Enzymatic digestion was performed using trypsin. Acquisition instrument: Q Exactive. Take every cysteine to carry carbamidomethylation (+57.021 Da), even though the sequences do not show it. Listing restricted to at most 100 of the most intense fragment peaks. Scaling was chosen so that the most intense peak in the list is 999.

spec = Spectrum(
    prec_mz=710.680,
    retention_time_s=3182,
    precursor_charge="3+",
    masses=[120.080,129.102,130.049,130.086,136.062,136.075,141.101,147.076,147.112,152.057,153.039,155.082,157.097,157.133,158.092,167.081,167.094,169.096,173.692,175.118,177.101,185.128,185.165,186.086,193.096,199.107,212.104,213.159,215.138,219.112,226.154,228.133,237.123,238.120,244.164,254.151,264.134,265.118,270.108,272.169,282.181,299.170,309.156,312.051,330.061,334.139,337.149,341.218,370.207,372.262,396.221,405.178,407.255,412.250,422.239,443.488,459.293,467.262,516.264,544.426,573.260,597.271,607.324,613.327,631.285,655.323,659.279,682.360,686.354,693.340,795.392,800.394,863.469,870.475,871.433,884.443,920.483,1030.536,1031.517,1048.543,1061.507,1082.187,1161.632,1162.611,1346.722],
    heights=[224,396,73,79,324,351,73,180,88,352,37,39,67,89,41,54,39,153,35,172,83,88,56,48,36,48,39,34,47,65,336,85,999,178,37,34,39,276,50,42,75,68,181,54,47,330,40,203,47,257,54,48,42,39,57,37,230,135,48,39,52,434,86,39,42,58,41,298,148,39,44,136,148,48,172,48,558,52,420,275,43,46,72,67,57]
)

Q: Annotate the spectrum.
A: 147.112 y1 | 372.262 y3 | 459.293 y4 | 863.469 y8 | 920.483 y9 | 1048.543 y10 | 1161.632 y11 | 1346.722 y13 | 265.118 b2 | 129.102 y1-H2O | 130.086 y1-NH3 | 1030.536 y10-H2O | 1031.517 y10-NH3 | 516.264 y10-NH3^2+ | 334.139 b3-H3PO4 | 405.178 b4-H3PO4 | 573.260 b6-H3PO4 | 686.354 b7-H3PO4 | 800.394 b8-H3PO4 | 871.433 b9-H3PO4 | 237.123 a2 | 141.101 int AP-CO | 157.133 int AI-CO | 158.092 int NA-CO | 169.096 int AP | 185.128 int AI | 186.086 int NA | 219.112 int AF | 226.154 int PK | 228.133 int IN | 282.181 int PAI | 299.170 int AIN | 370.207 int AINA | 467.262 int PAINA | 120.080 immonium F | 136.075 immonium Y

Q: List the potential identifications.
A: TYS[Phospho]APAINAIQGGAFESPKK - 0.95